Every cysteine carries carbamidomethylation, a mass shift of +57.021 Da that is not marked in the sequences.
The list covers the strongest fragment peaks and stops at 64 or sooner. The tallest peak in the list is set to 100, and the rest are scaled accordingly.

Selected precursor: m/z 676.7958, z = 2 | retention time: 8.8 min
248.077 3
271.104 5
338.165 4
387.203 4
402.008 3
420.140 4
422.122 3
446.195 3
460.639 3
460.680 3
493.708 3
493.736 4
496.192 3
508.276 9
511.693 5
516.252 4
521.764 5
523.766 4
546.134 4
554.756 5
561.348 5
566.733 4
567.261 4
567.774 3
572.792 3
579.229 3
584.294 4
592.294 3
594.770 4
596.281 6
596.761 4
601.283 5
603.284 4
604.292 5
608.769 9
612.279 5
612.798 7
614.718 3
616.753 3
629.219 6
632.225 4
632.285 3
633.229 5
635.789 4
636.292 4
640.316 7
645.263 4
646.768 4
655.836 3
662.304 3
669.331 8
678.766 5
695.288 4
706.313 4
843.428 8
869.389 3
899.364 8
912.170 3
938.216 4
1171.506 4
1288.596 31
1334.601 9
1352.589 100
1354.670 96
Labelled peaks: 1352.589 parent, 554.756 y10^2+, 603.284 y11^2+, 594.770 y11-NH3^2+
Plausible peptides:
1. M[Oxidation]PPKPAM[Oxidation]SGMHH (prob. 0.35)
2. M[Oxidation]PPKPAMSGM[Oxidation]HH (prob. 0.25)
3. something unlisted (prob. 0.40)
These differ only in where the modification sits.
Measured neutral mass: 1351.577 Da

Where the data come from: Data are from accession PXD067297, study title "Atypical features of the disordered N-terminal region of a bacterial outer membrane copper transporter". The analysed material came from Caulobacter vibrioides NA1000. Recorded for this sample: strain: NA1000; medium: PYE. Cleaved with trypsin. Acquisition was done on timsTOF Pro.